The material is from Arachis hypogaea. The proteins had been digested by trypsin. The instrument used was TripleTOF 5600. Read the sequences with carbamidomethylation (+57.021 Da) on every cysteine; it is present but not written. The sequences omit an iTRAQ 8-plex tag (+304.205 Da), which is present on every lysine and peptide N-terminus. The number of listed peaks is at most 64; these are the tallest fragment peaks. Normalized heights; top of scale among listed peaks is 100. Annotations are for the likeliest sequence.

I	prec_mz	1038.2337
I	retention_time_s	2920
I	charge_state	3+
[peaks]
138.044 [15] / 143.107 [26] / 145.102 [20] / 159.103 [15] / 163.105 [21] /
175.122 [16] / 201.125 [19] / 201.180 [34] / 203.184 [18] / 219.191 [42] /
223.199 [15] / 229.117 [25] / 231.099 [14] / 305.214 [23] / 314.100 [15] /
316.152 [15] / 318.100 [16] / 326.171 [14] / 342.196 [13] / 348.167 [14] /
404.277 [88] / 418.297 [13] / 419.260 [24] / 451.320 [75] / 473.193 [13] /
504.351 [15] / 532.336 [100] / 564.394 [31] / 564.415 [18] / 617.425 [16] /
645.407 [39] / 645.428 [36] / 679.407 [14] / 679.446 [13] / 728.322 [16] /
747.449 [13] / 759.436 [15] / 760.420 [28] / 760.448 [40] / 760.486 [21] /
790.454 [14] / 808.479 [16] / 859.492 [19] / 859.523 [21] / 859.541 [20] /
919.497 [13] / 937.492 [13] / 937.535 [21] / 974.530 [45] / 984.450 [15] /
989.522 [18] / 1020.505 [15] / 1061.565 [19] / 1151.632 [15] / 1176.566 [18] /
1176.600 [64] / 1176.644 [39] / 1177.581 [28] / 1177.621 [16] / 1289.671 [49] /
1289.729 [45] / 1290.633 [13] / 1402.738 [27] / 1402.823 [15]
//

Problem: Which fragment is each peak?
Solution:
229.117	internal-ID
404.277	b1
451.320	y1
504.351	a2
532.336	b2
564.394	y2
617.425	a3
645.428	b3
760.448	b4
790.454	y4-H2O
808.479	y4
859.523	b5
919.497	y5-H2O
937.492	y5
974.530	b6
1061.565	b7
1151.632	y7
1176.600	b8
1289.671	b9
1402.738	b10

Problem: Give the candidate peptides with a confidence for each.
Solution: VQIDVDSDLIDEDSLLTEEDLK
Confidence in the match: firm
Alternative assignments: none found

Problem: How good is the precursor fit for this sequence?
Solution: The m/z should be 1038.2130 in theory, so the error is +19.9 ppm.